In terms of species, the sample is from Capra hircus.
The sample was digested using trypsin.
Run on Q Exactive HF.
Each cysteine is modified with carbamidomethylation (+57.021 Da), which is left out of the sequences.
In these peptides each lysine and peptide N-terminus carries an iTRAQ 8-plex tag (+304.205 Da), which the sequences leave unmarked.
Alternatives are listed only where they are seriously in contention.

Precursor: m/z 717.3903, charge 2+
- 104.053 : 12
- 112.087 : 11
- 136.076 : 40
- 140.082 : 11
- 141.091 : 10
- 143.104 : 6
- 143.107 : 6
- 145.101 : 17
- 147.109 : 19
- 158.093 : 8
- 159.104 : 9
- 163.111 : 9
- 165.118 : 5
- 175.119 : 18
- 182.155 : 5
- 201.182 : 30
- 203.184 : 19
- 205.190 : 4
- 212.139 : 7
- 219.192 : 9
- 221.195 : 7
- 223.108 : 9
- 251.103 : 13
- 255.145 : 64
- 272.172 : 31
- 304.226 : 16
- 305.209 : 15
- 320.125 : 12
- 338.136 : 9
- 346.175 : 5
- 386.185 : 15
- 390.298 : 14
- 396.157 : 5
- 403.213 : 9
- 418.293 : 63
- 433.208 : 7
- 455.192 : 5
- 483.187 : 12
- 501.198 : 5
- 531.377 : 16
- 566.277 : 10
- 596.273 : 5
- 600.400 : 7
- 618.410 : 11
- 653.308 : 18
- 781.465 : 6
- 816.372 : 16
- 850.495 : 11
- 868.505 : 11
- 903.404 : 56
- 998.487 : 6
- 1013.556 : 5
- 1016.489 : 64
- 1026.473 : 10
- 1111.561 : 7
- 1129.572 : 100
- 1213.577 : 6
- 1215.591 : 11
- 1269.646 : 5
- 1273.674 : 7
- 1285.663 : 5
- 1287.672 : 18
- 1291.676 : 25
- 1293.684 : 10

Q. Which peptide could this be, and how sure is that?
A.
  LISYSYMPR: confident, 99%

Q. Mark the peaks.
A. imm(M) (104.053); imm(R-NH3) (112.087); imm(Y) (136.076); y1-NH3 (158.093); y1 (175.119); internal SY-CO (223.108); internal SY (251.103); y2-NH3 (255.145); y2 (272.172); internal SYS-H2O (320.125); internal SYS (338.136); y3-NH3 (386.185); a1 (390.298); y3 (403.213); b1 (418.293); internal SYSY (501.198); b2 (531.377); y4 (566.277); b3-H2O (600.400); b3 (618.410); y5 (653.308); y6 (816.372); b5-H2O (850.495); b5 (868.505); y7 (903.404); b6-H2O (1013.556); y8 (1016.489)

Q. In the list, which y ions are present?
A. y1, y2, y3, y4, y5, y6, y7 and y8.

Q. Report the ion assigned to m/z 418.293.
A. The peak at m/z 418.293 is the ion b1, which here means the first residue (L), charge 1+.

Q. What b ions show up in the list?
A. b1, b2, b3 and b5.